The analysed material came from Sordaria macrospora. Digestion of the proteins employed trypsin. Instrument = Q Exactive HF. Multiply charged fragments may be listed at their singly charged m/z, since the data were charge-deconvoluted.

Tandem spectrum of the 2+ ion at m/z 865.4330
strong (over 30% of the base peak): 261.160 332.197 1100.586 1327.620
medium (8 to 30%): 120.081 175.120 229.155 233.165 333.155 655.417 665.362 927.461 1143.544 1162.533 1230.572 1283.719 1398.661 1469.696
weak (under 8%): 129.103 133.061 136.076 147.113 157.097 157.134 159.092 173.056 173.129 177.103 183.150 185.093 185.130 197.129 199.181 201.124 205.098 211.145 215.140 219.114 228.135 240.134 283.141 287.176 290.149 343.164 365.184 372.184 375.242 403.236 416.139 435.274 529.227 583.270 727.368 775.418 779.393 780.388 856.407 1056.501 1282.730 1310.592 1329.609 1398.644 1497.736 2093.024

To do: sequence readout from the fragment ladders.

The neutral mass is 1728.851 Da for the 2+ precursor at m/z 865.4330.

y ladder, starting at 19.018 for water plus a proton, read from the C-terminus:
y1 175.120: +156.102 = R
y3 435.274: +260.154 = possibly F + L/I
y5 665.362: +230.088 = possibly E + T
y6 780.388: +115.026 = D
y7 927.461: +147.073 = F
y8 1056.501: +129.040 = E
y9 1143.544: +87.043 = S
y10 1230.572: +87.028 = S
y11 1327.620: +97.048 = P
y12 1398.661: +71.041 = A
y13 1469.696: +71.035 = A
MH+ exceeds the last y ion by 260.16, corresponding to possibly F + L/I

b ions, from the N-terminus, starting at a proton (1.007):
b2 261.160: +260.153 = possibly F + L/I
b3 332.197: +71.037 = A
b4 403.236: +71.039 = A

Reading, N- to C-terminus: [260.153 Da]AAPSSEFD[230.088 Da][260.154 Da]R (unresolved stretches are given as masses).

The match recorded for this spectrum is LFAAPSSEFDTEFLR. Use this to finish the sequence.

The gap of 260.153 is LF, calculated 260.152.
The gap of 230.088 is TE, calculated 230.090.
The gap of 260.154 is FL, calculated 260.152.
The peptide's calculated mass is 1728.836 Da.

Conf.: 90%
Peak identities:
- 175.120: y1
- 435.274: y3
- 665.362: y5
- 780.388: y6
- 927.461: y7
- 1056.501: y8
- 1143.544: y9
- 1230.572: y10
- 1327.620: y11
- 1398.661: y12
- 1469.696: y13
- 261.160: b2
- 332.197: b3
- 403.236: b4
- 1310.592: y11-NH3
- 233.165: a2
- 375.242: a4
- 157.097: internal PS-CO
- 185.093: internal PS
- 219.114: internal FA
- 240.134: internal AAP
- 290.149: internal FAA
- 343.164: internal APSS
- 120.081: imm(F)